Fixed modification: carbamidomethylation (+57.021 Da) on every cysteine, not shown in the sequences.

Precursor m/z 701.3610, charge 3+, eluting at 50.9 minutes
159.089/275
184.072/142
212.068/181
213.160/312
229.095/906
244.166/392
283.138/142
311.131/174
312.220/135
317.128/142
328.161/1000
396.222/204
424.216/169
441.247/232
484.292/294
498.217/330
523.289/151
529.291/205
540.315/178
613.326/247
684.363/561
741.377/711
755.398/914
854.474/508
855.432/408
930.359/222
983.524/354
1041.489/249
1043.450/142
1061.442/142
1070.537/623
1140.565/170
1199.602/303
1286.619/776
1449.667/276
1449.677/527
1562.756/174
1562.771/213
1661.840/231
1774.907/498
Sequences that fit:
- NNVLVLYSESEVAAESHLK (99%)
Chemical formula: C92H148N24O32
Theoretical neutral mass: 2101.0691 Da
Explained intensity: 68%
Bond coverage: 14 of 18
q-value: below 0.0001
Annotation: b(3) at 328.161, y(7) at 755.398, b(2) at 229.095, y(12) at 1286.619, y(10) at 1070.537, y(6) at 684.363, y(13) at 1449.677, y(8) at 854.474, y(16) at 1774.907, y(9) at 983.524, VL internal at 213.160, y(11) at 1199.602, y(4) at 484.292, y(5) at 613.326, b(4) at 441.247, y(15) at 1661.840, y(14) at 1562.771, b(2)-NH3 at 212.068, b(5) at 540.315, b(3)-NH3 at 311.131, b(4)-NH3 at 424.216, b(5)-NH3 at 523.289

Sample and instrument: The digest was prepared with trypsin.